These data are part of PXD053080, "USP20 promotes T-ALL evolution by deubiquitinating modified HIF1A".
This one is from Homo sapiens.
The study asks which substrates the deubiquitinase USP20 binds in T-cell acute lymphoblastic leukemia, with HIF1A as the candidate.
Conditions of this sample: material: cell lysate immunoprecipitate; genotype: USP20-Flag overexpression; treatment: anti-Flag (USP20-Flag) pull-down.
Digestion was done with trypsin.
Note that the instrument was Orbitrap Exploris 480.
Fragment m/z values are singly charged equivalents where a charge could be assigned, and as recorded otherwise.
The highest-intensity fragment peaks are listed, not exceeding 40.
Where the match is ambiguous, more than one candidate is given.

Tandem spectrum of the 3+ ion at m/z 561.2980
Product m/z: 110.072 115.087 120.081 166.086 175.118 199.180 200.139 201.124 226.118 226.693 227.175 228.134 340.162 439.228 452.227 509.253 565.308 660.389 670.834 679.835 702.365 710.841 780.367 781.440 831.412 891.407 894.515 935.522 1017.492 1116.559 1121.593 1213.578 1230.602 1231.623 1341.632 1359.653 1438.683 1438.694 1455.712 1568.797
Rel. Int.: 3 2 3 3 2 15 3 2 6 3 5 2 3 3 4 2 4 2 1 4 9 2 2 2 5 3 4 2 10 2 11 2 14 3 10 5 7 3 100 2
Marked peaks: 175.118 -> y1 +R, 452.227 -> y3 +YN, 565.308 -> y4 +L, 702.365 -> y5 +H, 831.412 -> y6 +E, 1017.492 -> y7 +W, 509.253 -> y7^2, 1116.559 -> y8 +V, 1230.602 -> y9 +N, 679.835 -> y10^2 +Q, 1455.712 -> y11 +P, 1568.797 -> y12 +L, 227.175 -> b2 +IL, 1213.578 -> y9-NH3, 1341.632 -> y10-NH3, 670.834 -> y10-H2O^2, 1438.683 -> y11-NH3, 199.180 -> a2, 226.118 -> int PQ, 340.162 -> int PQN, 439.228 -> int PQNV, 110.072 -> imm H
Sequence: ILPQNVWEHLYNR
Conf.: 0.99
PTMs: none | Formula: C78H116N22O20 | Monoisotopic mass: 1680.8736 Da | Matched intensity: 79% | Bonds covered: 11 of 12 | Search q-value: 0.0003 | From protein: Ubiquitin carboxyl-terminal hydrolase 20 (USP20, Q9Y2K6) | Residues: 755-767 | Species: Homo sapiens | Measured neutral mass: 1680.872 Da | Order not shown by the fragments: Y11-N12